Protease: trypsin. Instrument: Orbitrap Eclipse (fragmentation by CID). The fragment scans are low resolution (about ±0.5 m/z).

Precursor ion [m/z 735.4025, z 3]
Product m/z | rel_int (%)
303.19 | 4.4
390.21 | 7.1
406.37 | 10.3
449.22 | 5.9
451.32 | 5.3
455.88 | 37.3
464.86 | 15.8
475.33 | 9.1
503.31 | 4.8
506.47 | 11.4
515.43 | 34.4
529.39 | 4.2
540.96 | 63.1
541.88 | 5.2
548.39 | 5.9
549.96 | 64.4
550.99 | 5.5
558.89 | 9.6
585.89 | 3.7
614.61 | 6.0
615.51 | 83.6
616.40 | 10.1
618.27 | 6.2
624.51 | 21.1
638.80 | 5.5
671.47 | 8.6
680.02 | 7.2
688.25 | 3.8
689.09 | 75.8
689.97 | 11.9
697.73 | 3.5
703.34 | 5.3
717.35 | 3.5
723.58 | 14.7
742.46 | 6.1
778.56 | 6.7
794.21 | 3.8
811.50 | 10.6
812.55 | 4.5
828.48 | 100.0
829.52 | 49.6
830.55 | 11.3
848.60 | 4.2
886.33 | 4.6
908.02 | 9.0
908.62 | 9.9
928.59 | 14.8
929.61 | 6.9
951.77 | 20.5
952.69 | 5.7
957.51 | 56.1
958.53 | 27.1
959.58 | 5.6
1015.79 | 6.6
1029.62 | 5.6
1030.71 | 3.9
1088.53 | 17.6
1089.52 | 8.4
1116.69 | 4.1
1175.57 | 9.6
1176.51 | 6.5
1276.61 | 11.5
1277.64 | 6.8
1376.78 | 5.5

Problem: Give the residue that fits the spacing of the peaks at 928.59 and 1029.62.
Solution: The residue mass of threonine (T) is 101.05, which matches the gap of 101.03.

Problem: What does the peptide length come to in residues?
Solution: Number of residues: 19.

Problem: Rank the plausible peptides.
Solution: [TMTpro]-GLPVASVTSMEPLDLSGAR
Confidence: high, 99%
Alternative assignments: -

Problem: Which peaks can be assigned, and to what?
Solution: 303.19: y3 | 390.21: y4 | 503.31: y5 | 618.27: y6 | 828.48: y8 | 957.51: y9 | 1088.53: y10 | 1175.57: y11 | 1276.61: y12 | 638.80: y12++ | 475.33: b2 | 671.47: b4 | 742.46: b5 | 928.59: b7 | 464.86: b7++ | 1029.62: b8 | 515.43: b8++ | 1116.69: b9 | 558.89: b9++ | 624.51: b10++ | 1376.78: b11 | 689.09: b11++ | 908.02: b15++ | 951.77: b16++ | 1015.79: b18++ | 549.96: b9-H2O++ | 615.51: b10-H2O++ | 811.50: b6-H2O or y8-NH3 | 929.61: b7 isotope | 958.53: y9 isotope | 1030.71: b8 isotope | 1089.52: y10 isotope | 1176.51: y11 isotope | 1277.64: y12 isotope

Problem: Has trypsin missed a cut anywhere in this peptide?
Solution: Zero missed sites.

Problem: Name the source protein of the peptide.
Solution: Retinal guanylyl cyclase 1 (GUCY2D, Q02846), residues 209 to 227.

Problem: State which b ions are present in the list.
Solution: b2, b4, b5, b7, b8, b9, b10, b11, b15, b16 and b18.

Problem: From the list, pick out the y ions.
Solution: y3, y4, y5, y6, y8, y9, y10, y11 and y12.